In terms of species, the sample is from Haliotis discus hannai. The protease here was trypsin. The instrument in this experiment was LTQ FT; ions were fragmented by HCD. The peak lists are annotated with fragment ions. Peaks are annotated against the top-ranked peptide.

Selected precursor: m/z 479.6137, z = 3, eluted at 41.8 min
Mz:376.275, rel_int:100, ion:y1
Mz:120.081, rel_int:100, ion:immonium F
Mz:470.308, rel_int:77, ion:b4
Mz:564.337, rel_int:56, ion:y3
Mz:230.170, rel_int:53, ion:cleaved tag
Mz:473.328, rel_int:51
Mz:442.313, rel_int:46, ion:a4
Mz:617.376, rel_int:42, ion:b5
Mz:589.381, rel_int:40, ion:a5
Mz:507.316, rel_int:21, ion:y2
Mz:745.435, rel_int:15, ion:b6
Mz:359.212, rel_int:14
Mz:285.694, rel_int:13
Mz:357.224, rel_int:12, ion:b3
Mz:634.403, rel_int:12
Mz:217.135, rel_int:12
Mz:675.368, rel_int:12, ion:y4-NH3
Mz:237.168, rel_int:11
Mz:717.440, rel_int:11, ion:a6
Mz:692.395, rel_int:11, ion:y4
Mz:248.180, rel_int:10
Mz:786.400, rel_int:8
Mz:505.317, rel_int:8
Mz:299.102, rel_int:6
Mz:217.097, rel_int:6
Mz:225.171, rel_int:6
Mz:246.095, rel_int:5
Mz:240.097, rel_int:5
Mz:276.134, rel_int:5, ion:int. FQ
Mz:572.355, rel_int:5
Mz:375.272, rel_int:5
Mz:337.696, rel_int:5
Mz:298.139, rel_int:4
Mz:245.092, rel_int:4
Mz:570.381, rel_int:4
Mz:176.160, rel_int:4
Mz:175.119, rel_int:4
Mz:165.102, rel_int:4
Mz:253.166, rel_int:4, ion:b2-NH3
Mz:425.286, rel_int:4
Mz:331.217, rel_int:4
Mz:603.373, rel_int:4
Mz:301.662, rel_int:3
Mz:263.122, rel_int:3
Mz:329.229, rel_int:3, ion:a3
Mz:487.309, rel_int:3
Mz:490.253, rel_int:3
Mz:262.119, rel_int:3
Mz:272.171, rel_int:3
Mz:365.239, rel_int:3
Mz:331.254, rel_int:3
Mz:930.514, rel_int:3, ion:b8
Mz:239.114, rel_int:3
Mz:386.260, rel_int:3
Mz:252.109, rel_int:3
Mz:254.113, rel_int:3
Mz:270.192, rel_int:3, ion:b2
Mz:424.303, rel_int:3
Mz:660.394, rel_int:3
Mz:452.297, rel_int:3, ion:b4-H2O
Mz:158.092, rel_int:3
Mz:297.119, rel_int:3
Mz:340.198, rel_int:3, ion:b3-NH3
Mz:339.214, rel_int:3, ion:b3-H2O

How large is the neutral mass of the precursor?
1435.819 Da; that is (m/z − 1.00728) times 3.

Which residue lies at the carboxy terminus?
K, lysine.

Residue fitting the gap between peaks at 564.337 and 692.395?
Peak-to-peak difference 128.058; matches glutamine (Q), residue mass 128.059.

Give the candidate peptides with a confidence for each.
{"RLSLFQQGMK(tmt)": "firm"}

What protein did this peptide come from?
Sodium/potassium-transporting ATPase subunit alpha (A0A386IQA3), residues 950 to 959.